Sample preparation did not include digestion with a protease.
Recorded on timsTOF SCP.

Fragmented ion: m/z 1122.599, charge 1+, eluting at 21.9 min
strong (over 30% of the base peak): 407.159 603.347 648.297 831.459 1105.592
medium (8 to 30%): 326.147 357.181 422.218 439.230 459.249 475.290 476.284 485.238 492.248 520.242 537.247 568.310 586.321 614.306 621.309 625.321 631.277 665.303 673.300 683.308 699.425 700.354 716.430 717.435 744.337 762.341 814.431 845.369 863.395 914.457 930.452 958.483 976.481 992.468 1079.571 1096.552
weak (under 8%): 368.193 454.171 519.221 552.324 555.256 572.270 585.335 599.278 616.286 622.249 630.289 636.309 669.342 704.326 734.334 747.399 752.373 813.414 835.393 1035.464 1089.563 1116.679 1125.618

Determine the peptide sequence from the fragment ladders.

Precursor m/z = 1122.599, charge = 1+, neutral mass = 1121.592 Da.

Series: y; read from: C-terminus; start: water plus a proton (19.018):
y ion 475.290: +456.272 = an unassigned stretch
y ion 603.347: +128.057 = Q
y ion 716.430: +113.083 = L/I
y ion 831.459: +115.029 = D
Spacing between the final y ion and MH+: 291.14 = possibly K + Y, or Q + Y (order not shown)

b ladder, starting at 1.007 for a proton, read from the N-terminus:
b ion 407.159: +406.152 = an unassigned stretch
b ion 520.242: +113.083 = L/I
b ion 648.297: +128.055 = Q
b ion 762.341: +114.044 = N
b ion 863.395: +101.054 = T
b ion 976.481: +113.086 = L/I
Between the last b ion and the whole peptide (MH+ - H2O): 128.11 = K

These steps get as far as <291.14>DLQNTLK, leaving the gaps open. L is written for L/I.

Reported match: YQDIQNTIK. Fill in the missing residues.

The gap of 291.14 is YQ, calculated 291.122.
Total: 1121.572 Da calculated, 1121.592 Da from the precursor.

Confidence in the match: 99%
Labelled peaks:
- QDI internal, 357.18
- b3, 407.16
- y4, 475.29
- QDIQ internal, 485.24
- a4, 492.25
- b4, 520.24
- y5-H2O, 585.34
- y5-NH3, 586.32
- y5, 603.35
- b5-H2O, 630.29
- b5-NH3, 631.28
- b5, 648.30
- y6, 716.43
- b6-H2O, 744.34
- b6, 762.34
- y7-NH3, 814.43
- y7, 831.46
- a7, 835.39
- b7-H2O, 845.37
- b7, 863.40
- b8-H2O, 958.48
- b8, 976.48